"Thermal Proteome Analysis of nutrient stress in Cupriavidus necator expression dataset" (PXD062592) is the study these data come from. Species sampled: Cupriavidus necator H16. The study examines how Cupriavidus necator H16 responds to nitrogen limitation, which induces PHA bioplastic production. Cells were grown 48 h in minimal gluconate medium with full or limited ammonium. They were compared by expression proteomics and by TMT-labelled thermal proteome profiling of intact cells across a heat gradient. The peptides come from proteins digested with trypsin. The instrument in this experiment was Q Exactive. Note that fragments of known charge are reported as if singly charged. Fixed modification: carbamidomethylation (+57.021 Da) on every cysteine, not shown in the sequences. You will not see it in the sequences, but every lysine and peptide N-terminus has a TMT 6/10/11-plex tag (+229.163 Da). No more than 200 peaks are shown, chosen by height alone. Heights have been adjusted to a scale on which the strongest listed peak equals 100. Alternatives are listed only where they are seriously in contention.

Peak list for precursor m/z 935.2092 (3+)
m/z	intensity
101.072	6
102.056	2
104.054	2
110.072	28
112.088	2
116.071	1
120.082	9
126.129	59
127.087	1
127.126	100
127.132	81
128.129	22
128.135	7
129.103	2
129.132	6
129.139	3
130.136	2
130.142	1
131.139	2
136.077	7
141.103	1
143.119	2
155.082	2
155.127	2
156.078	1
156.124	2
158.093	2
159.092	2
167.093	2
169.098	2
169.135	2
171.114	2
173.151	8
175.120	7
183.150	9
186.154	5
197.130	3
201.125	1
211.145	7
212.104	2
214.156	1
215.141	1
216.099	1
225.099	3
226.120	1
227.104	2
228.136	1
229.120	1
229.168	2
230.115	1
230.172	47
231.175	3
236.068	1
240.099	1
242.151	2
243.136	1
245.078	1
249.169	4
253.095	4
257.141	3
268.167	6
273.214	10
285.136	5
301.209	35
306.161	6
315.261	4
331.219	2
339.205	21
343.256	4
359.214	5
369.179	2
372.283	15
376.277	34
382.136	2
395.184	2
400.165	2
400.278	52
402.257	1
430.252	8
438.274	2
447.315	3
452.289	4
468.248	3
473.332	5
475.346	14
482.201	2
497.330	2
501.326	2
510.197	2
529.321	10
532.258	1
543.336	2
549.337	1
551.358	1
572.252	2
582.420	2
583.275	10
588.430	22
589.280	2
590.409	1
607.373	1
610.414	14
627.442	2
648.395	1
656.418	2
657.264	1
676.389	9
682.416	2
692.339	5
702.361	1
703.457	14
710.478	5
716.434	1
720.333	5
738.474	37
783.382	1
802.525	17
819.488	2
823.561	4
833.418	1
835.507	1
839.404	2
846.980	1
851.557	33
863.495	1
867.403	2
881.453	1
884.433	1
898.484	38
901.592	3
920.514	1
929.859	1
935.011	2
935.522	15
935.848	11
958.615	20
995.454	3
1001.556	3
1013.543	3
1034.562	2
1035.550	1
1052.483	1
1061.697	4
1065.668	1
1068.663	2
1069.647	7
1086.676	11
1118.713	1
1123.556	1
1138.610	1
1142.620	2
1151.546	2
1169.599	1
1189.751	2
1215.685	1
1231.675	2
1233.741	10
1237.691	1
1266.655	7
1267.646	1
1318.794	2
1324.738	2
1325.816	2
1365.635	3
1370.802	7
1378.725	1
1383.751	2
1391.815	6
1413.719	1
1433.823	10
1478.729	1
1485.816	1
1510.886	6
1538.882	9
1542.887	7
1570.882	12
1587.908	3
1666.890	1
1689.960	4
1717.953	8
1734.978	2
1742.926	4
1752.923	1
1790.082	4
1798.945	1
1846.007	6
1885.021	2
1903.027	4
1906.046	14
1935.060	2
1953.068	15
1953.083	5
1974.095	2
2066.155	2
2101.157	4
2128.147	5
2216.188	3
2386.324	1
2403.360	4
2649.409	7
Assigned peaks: 127.126 (reporter ion); 127.132 (reporter ion); 126.129 (reporter ion); 400.278 (b2); 230.172 (whole tag); 738.474 (b5); 301.209 (b1); 376.277 (y1); 851.557 (b6); 110.072 (immonium H); 128.129 (reporter ion); 588.430 (y3); 339.205 (int. PIQ); 958.615 (y7); 802.525 (y5); 1953.068 (y16); 372.283 (a2); 475.346 (y2); 703.457 (y4); 610.414 (b4); 1570.882 (b13); 1086.676 (y8); 1233.741 (y9); 1433.823 (b12); 273.214 (a1); 583.275 (int. PLGAED); 120.082 (immonium F); 183.150 (int. PI-CO); 1717.953 (b14); 211.145 (int. PI); 1542.887 (a13); 128.135 (reporter ion); 1069.647 (y8-NH3); 1370.802 (y10); 268.167 (int. PLG); 101.072 (immonium Q); 129.132 (reporter ion); 1846.007 (b15); 710.478 (a5); 285.136 (int. HF); 253.095 (int. DH); 452.289 (int. PIQI); 823.561 (a6); 1689.960 (a14); 1903.027 (b16); 1742.926 (y14); 1061.697 (b8); 2101.157 (b18); 197.130 (int. VP); 468.248 (int. PLGAE); 129.139 (reporter ion); 231.175 (whole tag iso1); 225.099 (int. DH-CO); 257.141 (int. HF-CO); 901.592 (y6); 2216.188 (b19); 1001.556 (b17(2+)); 242.151 (int. IQ); 169.135 (int. VP-CO); 582.420 (a4); 143.119 (int. LG-CO); 382.136 (int. EDH); 1885.021 (b16-H2O); 1318.794 (b11); 438.274 (int. VPIQ); 497.330 (b3); 400.165 (int. DHF); 1068.663 (y8-H2O); 1935.060 (y16-H2O); 171.114 (int. LG); 2066.155 (y17); 130.136 (reporter ion); 102.056 (immonium E); 131.139 (reporter ion); 1189.751 (b10); 214.156 (int. IQ-CO); 1485.816 (y11); 1118.713 (b9); 201.125 (int. DL-CO); 2386.324 (y20-H2O); 549.337 (int. PIQIP); 130.142 (reporter ion); 229.120 (int. DL); 245.078 (int. ED)
Best hit: AVPIQIPLGAEDHFQGVVDLVK [0.99]
Mods: only the fixed ones | Molecular formula: C124[13C]8H213N29[15N]2O35 | Mass error: +0.3 ppm | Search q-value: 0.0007 | Measured neutral mass: 2802.606 Da